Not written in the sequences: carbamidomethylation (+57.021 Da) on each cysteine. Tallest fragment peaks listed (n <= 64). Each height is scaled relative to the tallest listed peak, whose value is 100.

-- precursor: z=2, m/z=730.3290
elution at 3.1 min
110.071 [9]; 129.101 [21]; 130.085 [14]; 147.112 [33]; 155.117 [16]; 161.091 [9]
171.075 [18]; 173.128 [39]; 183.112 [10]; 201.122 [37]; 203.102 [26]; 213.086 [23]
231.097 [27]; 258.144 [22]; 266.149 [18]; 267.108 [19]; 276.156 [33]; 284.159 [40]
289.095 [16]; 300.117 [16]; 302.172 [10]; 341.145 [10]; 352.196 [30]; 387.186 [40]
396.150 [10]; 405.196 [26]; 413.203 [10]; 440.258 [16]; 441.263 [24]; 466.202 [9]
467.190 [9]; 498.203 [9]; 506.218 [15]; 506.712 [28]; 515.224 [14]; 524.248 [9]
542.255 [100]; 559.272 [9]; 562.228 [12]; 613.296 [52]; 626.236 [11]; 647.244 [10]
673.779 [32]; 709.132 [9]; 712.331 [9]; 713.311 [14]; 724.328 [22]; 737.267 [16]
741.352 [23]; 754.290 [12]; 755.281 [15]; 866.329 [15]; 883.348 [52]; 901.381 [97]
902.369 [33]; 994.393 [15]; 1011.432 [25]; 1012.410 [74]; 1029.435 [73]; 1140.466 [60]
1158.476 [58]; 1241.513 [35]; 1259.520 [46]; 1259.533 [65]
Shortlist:
* LSTEQCQAHEEK (confidence 99%)
Mods: only the fixed ones | Molecular formula: C58H94N18O24S
Annotated peaks:
  542.255 y4
  901.381 y7
  1012.410 y8-NH3
  1029.435 y8
  1259.533 y10
  1140.466 y9-H2O
  1158.476 y9
  613.296 y5
  284.159 b3-H2O
  387.186 y3-H2O
  173.128 a2
  201.122 b2
  1241.513 y10-H2O
  147.112 y1
  276.156 y2
  673.779 y11++
  506.712 y8-NH3++
  231.097 internal TE
  405.196 y3
  203.102 internal TE-CO
  1011.432 y8-H2O
  213.086 internal TE-H2O
  741.352 y6
  724.328 y6-NH3
  258.144 y2-H2O
  129.101 y1-H2O
  267.108 internal HE
  289.095 internal QC
  506.218 y8-H2O++
  130.085 y1-NH3
  515.224 y8++
  413.203 b4-H2O
  183.112 b2-H2O
  396.150 internal HEE
  302.172 b3
  467.190 internal AHEE
  524.248 y4-H2O
  110.071 immonium H
  559.272 b5
  466.202 internal QAHE

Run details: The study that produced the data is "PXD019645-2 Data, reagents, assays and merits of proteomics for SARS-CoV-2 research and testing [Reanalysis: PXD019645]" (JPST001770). Proteins were proteolysed with trypsin. The mass spectrometer used for acquisition was Orbitrap Fusion Lumos.